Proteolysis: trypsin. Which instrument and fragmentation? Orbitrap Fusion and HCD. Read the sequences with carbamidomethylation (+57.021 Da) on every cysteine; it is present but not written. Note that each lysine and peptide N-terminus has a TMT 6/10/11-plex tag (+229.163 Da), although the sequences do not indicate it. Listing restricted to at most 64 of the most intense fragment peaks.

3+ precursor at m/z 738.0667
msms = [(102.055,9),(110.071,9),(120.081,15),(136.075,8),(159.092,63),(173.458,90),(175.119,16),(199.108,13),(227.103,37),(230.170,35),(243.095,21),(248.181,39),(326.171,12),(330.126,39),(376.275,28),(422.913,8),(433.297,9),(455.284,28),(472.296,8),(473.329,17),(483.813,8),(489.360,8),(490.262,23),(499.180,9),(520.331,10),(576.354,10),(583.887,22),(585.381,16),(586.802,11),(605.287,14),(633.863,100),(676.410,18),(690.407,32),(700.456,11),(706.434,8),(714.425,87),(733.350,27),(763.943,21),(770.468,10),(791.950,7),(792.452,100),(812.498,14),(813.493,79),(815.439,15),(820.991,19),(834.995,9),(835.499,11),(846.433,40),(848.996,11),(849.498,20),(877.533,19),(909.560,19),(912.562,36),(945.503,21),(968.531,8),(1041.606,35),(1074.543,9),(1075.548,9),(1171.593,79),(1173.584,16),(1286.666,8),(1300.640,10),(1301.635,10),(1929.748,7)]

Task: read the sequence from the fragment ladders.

The precursor sits at m/z 738.0667 with charge 3+, so the neutral mass is 2211.178 Da.

The y-ion series, read from the C-terminus, with a start of 19.018 (water plus a proton):
y1 175.119: +156.101 = R
y? 490.262: +315.143 = a gap that this step does not resolve
y? 605.287: +115.025 = D
y? 733.350: +128.063 = Q
y? 846.433: +113.083 = L/I
y? 945.503: +99.070 = V
y? 1074.543: +129.040 = E
y? 1171.593: +97.050 = P
y? 1300.640: +129.047 = E
The whole peptide (MH+) lies 911.55 above the last y ion, matching a gap that this step does not resolve

b series from the N-terminal end, starting value H+ (1.007):
b2 472.296: +471.289 = a gap that could be E + L/I, after taking off the terminal +229.16
b3 585.381: +113.085 = L/I
b4 714.425: +129.044 = E
b5 813.493: +99.068 = V
b6 912.562: +99.069 = V
b7 1041.606: +129.044 = E

Together the steps give [gap 471.289]LEVVEPEVLQD[gap 315.143]R, with each open stretch written as its mass. Read L as L or I.

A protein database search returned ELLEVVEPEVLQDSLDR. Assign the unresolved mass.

Gap 471.289 -> [+229.1629]-EL (471.290)
Gap 315.143 -> SLD (315.143)
Calculated mass 2211.184 Da; observed 2211.178 Da.

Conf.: almost certain, 99%
Identified fragments:
imm. E	102.06
y1	175.12
whole tag	230.17
int. VEP	326.17
int. LLEV	455.28
b2	472.30
y4	490.26
b3	585.38
y5	605.29
b4	714.43
y6	733.35
b5	813.49
y7	846.43
b6	912.56
y8	945.50
b7	1041.61
y9	1074.54
y9 13C	1075.55
y10	1171.59
y11	1300.64
y11 13C	1301.64